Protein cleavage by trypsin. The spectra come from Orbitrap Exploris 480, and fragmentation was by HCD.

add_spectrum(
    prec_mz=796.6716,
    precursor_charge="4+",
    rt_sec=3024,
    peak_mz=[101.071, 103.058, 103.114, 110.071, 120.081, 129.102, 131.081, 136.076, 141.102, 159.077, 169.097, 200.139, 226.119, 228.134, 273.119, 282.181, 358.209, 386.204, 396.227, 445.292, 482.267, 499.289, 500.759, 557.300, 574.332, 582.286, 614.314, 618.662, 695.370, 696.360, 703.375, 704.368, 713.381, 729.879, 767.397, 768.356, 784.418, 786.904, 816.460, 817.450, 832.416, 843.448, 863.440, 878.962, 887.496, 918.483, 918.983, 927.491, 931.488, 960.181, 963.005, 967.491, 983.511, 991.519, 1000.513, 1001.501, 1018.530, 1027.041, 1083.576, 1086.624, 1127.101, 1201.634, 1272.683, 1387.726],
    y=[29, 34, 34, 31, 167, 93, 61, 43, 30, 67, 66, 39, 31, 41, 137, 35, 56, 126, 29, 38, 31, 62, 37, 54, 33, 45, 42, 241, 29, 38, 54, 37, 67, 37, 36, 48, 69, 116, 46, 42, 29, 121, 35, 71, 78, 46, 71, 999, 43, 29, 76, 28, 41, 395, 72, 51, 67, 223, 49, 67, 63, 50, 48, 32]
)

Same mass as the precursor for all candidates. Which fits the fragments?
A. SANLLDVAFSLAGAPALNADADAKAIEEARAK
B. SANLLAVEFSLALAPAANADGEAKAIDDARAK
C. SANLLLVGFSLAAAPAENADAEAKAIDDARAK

Answer: A (SANLLDVAFSLAGAPALNADADAKAIEEARAK). Count the b and y ions that match: 29 for A, 5 for B and 5 for C.

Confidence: firm
Fragment matches:
- F immonium, 120.081
- y1-H2O+, 129.102
- a2+, 131.081
- internal AP-CO, 141.102
- b2+, 159.077
- internal AP, 169.097
- y2-H2O+, 200.139
- internal GAP, 226.119
- internal NL, 228.134
- b3+, 273.119
- internal PAL, 282.181
- a4+, 358.209
- b4+, 386.204
- internal PALN, 396.227
- y4+, 445.292
- b5-NH3+, 482.267
- b5+, 499.289
- y5-NH3+, 557.300
- y5+, 574.332
- internal PALNAD, 582.286
- b6+, 614.314
- y18+++, 618.662
- b7-H2O+, 695.370
- b7-NH3+, 696.360
- y6+, 703.375
- b7+, 713.381
- y14++, 729.879
- b8-NH3+, 767.397
- b8+, 784.418
- y15++, 786.904
- y7+, 816.460
- y16++, 843.448
- y17++, 878.962
- y8+, 887.496
- y18-H2O++, 918.483
- y18-NH3++, 918.983
- y18++, 927.491
- b9+, 931.488
- y19++, 963.005
- y20++, 991.519
- b10-H2O+, 1000.513
- b10-NH3+, 1001.501
- b10+, 1018.530
- y21++, 1027.041
- y22++, 1083.576
- y10+, 1086.624
- y23++, 1127.101
- y11+, 1201.634
- y12+, 1272.683
- y13+, 1387.726